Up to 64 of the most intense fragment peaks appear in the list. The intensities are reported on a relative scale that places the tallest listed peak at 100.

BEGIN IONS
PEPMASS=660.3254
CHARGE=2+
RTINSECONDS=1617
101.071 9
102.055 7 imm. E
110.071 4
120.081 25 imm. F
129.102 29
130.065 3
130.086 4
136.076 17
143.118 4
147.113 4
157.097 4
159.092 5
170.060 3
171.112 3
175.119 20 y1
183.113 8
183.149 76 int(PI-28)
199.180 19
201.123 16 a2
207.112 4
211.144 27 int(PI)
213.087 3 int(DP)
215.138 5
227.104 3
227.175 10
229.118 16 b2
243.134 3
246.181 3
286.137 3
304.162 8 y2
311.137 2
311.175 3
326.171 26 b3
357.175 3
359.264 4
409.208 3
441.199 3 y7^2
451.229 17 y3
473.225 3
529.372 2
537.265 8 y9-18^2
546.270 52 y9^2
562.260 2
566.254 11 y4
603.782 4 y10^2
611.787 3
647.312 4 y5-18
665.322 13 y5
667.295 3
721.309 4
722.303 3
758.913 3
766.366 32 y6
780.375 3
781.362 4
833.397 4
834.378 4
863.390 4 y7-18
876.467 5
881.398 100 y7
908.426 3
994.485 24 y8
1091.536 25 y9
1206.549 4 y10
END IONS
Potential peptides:
#1 LDPIDTVDFER, probability 0.99
Modifications: none; Elemental formula: C58H90N14O21; Monoisotopic mass: 1318.6405 Da; Matched intensity: 72%; Source protein: Glutamine--tRNA ligase (QARS1, P47897); Location: 99-109; Precursor neutral mass: 1318.636 Da; Order taken from the database: none

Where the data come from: Species sampled: Homo sapiens. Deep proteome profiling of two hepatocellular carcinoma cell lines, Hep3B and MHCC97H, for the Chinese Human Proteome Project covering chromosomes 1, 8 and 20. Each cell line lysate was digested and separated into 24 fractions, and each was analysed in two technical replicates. Experimental condition: run type: fraction series; strain: Hep3B; material: cells; health: hepatocellular carcinoma; method: Q Exactive, data-dependent LC-MS/MS; fraction: fraction 21. The peptide ions were fragmented by HCD.